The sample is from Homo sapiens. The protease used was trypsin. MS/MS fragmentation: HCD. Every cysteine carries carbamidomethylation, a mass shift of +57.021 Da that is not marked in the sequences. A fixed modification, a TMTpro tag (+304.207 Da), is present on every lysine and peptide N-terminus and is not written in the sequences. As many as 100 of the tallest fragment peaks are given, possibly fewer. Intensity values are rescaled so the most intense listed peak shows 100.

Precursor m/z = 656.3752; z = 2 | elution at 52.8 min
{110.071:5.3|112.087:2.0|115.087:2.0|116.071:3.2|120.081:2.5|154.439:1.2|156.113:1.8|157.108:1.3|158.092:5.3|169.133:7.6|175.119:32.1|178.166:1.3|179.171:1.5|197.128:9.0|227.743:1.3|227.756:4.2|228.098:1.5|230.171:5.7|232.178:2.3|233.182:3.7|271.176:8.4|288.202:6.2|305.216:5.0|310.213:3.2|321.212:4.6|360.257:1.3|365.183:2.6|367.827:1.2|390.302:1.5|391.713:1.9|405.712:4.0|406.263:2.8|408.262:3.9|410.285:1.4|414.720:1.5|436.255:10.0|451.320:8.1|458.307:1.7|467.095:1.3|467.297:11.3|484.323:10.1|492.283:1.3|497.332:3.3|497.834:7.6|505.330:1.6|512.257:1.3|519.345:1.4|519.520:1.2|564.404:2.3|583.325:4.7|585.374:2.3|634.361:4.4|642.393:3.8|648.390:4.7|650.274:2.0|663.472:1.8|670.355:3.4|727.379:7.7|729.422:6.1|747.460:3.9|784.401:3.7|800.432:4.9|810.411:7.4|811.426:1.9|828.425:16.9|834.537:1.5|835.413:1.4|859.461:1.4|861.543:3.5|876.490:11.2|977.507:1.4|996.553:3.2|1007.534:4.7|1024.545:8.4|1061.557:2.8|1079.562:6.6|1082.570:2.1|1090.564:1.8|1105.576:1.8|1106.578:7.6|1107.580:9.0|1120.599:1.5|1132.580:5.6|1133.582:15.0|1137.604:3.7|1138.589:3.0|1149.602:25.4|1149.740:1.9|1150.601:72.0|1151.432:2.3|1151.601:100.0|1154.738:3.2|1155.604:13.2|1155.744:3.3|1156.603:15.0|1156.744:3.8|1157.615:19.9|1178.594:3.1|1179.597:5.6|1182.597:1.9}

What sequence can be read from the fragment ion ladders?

Precursor m/z 656.3752 at 2+ works out to 1310.736 Da neutral mass.

For the y series, read from the C-terminus and start from water plus a proton (19.018):
y1 175.119: +156.101 = R
y2 288.202: +113.083 = L/I
y4 484.323: +196.121 = possibly P + V
y5 585.374: +101.051 = T
y6 642.393: +57.019 = G
y7 729.422: +87.029 = S
y8 876.490: +147.068 = F
Intact peptide (MH+) less the final y ion: 435.25 = M with the terminal +304.21

For the b series, read from the N-terminus and start from a proton (1.007):
b1 436.255: +435.248 = M with the terminal +304.21
b2 583.325: +147.070 = F
b3 670.355: +87.030 = S
b4 727.379: +57.024 = G
b5 828.425: +101.046 = T
b7 1024.545: +196.120 = possibly P + V
How far from the last b ion to MH+ minus water? 269.19 = possibly L/I + R

Sequence with mass gaps: MFSGT[196.120]LR. Read L as L or I.

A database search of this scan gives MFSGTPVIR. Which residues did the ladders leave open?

PV accounts for the 196.120 gap (calc. 196.121).
Whole peptide: calculated 1310.734 Da, measured 1310.736.

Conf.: 99%
Fragment ions:
- 175.119: y1
- 828.425: b5
- 467.297: y4-NH3
- 876.490: y8
- 484.323: y4
- 436.255: b1
- 1024.545: b7
- 271.176: y2-NH3
- 727.379: b4
- 810.411: b5-H2O
- 288.202: y2
- 729.422: y7
- 158.092: y1-NH3
- 305.216: cleaved tag
- 800.432: a5
- 583.325: b2
- 408.262: a1
- 642.393: y6
- 670.355: b3
- 996.553: a7
- 310.213: int PVI
- 120.081: imm(F)
- 585.374: y5
- 112.087: imm(R-NH3)
- 859.461: y8-NH3
- 157.108: y1-H2O